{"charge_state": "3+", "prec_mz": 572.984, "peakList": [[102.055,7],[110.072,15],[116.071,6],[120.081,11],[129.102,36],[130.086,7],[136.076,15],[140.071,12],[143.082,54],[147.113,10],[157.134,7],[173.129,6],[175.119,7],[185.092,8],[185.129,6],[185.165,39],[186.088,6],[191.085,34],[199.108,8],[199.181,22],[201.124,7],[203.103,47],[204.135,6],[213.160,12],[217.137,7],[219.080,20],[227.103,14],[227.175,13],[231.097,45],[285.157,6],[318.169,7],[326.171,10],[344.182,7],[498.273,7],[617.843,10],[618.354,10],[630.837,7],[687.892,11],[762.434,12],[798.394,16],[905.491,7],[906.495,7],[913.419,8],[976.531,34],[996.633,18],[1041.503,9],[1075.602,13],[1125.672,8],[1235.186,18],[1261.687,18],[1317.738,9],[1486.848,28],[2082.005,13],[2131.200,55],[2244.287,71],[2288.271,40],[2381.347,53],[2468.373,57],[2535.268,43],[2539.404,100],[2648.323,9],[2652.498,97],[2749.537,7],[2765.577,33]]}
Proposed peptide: TELINAVAE(+14.02)ASELSKK
Est. probability: 0.90
Theoretical neutral mass: 1715.9305 Da
Bond coverage: 8 of 15
Annotation: 102.06 (imm. E) | 129.10 (y1-H2O) | 130.09 (y1-NH3) | 147.11 (y1) | 203.10 (a2) | 231.10 (b2) | 326.17 (b3-H2O) | 344.18 (b3) | 630.84 (y12 2+) | 762.43 (y7) | 905.49 (y8) | 906.50 (y8 13C) | 976.53 (y9) | 1075.60 (y10) | 1486.85 (y14)

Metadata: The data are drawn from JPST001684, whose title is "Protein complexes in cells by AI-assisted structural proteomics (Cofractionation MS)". Sample source (organism): Bacillus subtilis subsp. subtilis str. 168. The sample: strain: 168. Proteolytic enzyme: trypsin. Acquisition instrument: Q Exactive.